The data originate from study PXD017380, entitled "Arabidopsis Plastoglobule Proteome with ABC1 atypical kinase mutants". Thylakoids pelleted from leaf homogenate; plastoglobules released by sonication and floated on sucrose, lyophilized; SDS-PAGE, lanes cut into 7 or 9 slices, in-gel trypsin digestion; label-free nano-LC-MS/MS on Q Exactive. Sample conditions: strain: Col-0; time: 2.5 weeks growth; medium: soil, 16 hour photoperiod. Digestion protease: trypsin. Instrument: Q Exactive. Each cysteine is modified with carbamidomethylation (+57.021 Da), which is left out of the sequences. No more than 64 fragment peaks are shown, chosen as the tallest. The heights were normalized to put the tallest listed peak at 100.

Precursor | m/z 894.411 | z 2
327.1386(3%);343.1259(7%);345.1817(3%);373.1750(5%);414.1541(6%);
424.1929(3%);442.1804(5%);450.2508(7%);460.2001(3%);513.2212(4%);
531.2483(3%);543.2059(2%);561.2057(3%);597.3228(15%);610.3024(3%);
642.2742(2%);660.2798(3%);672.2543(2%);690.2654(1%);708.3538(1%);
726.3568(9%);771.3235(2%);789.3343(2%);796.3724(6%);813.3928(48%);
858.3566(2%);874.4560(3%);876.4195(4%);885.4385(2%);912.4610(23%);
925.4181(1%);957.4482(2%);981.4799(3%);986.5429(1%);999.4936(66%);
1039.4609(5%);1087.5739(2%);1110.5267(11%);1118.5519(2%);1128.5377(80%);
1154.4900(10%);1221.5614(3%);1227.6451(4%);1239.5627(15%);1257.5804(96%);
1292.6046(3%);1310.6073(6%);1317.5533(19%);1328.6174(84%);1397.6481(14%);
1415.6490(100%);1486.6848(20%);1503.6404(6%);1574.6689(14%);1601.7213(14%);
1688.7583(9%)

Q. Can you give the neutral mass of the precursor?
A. 1786.807 Da = 2 × (m/z − 1.00728).

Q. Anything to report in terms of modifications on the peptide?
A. No modification to report.

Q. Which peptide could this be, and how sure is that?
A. VSDASAEESVSEFFQR
Assignment confidence: secure, 99%

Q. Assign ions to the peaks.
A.
| m/z | ion |
|---|---|
| 450.25 | y3+ +FQR |
| 597.32 | y4+ +F |
| 726.36 | y5+ +E |
| 813.39 | y6+ +S |
| 912.46 | y7+ +V |
| 999.49 | y8+ +S |
| 1128.54 | y9+ +E |
| 1257.58 | y10+ +E |
| 1328.62 | y11+ +A |
| 1415.65 | y12+ +S |
| 1486.68 | y13+ +A |
| 1601.72 | y14+ +D |
| 1688.76 | y15+ +S |
| 373.18 | b4+ |
| 460.20 | b5+ +S |
| 531.25 | b6+ +A |
| 660.28 | b7+ +E |
| 789.33 | b8+ +E |
| 708.35 | y5-H2O+ |
| 796.37 | y6-NH3+ |
| 981.48 | y8-H2O+ |
| 1110.53 | y9-H2O+ |
| 1239.56 | y10-H2O+ |
| 1310.61 | y11-H2O+ |
| 1397.65 | y12-H2O+ |
| 513.22 | b6-H2O+ |
| 642.27 | b7-H2O+ |
| 771.32 | b8-H2O+ |
| 858.36 | b9-H2O+ |

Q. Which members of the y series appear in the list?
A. y3, y4, y5, y6, y7, y8, y9, y10, y11, y12, y13, y14 and y15.

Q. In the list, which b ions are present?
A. b4, b5, b6, b7 and b8.